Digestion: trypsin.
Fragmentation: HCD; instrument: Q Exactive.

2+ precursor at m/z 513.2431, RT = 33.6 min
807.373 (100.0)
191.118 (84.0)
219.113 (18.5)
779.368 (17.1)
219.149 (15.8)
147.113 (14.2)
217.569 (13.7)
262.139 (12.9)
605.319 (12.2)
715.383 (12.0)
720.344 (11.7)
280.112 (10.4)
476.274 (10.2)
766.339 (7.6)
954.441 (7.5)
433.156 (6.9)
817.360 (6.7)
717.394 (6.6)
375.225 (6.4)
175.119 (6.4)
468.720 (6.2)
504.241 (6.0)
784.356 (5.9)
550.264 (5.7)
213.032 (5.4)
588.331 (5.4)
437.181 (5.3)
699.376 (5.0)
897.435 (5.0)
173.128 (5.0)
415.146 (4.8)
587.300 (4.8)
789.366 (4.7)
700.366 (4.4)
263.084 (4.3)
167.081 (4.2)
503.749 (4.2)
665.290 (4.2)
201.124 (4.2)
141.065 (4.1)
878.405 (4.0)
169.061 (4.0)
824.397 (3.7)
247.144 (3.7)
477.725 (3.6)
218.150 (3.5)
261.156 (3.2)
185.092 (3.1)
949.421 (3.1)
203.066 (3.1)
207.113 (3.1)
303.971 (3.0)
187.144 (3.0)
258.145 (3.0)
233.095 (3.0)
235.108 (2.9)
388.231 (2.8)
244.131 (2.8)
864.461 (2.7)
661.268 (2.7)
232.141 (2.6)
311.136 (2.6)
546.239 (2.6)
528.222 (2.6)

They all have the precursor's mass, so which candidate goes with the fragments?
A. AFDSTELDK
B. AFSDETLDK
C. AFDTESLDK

B

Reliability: 99%
Fragment annotation: y7 807.373, a2 191.118, b2 219.113, y1 147.113, y2 262.139, y5 605.319, y6 720.344, y4 476.274, y8 954.441, int SDET 433.156, y3 375.225, y8-H2O²⁺ 468.720, precursor-H2O²⁺ 504.241, y5-H2O 587.300, y7-H2O 789.366, y8²⁺ 477.725, int SD 203.066, int FS-CO 207.113, int FS 235.108, y2-H2O 244.131